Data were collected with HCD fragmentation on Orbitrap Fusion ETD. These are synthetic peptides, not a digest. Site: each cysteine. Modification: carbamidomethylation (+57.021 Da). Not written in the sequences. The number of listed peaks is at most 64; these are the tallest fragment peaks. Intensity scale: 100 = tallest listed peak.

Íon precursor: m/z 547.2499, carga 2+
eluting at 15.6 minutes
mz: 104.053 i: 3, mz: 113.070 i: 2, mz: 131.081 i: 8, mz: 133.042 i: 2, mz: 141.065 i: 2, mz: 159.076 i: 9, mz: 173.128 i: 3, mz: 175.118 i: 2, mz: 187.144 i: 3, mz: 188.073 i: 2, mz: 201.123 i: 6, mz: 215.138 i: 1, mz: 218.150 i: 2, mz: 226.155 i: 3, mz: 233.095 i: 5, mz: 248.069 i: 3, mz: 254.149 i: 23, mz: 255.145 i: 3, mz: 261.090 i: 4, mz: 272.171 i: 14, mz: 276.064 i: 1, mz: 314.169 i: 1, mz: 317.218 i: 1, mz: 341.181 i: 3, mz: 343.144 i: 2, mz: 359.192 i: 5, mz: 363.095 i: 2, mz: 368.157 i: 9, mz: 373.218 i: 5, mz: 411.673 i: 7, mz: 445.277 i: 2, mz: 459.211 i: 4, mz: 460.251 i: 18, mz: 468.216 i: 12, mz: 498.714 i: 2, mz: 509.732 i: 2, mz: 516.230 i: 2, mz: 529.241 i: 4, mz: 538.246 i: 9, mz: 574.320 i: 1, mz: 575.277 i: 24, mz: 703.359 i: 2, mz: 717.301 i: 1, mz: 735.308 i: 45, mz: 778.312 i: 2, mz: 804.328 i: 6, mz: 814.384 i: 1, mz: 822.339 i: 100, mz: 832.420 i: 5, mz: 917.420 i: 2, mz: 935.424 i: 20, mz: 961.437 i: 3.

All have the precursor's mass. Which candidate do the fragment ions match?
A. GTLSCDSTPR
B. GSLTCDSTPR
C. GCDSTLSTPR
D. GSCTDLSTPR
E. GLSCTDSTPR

(A)
Matched b and y ion counts: 12 for A, 9 for B, 5 for C, 5 for D and 6 for E.

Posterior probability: 0.99
Marked peaks: 175.118 [y1 +R] | 272.171 [y2 +P] | 373.218 [y3 +T] | 460.251 [y4 +S] | 575.277 [y5 +D] | 735.308 [y6 +C] | 368.157 [y6^2] | 411.673 [y7^2 +S] | 935.424 [y8 +L] | 468.216 [y8^2] | 159.076 [b2 +GT] | 359.192 [b4 +LS] | 255.145 [y2-NH3] | 717.301 [y6-H2O] | 917.420 [y8-H2O] | 459.211 [y8-H2O^2] | 509.732 [y9-H2O^2] | 141.065 [b2-H2O] | 254.149 [b3-H2O] | 341.181 [b4-H2O] | 131.081 [a2] | 538.246 [parent-H2O^2] | 173.128 [internal LS-CO] | 187.144 [internal TL-CO] | 201.123 [internal LS] | 215.138 [internal TL] | 248.069 [internal SC] | 276.064 [internal CD] | 363.095 [internal SCD] | 133.042 [Imm-C(cam)]
Apparently also in the isolation window: MEEEEGAVAK, 2+, precursor 546.75. Ions: 218.150 [y2] | 261.090 [b2] | 317.218 [y3] | 445.277 [y5] | 574.320 [y6] | 703.359 [y7] | 961.437 [y9]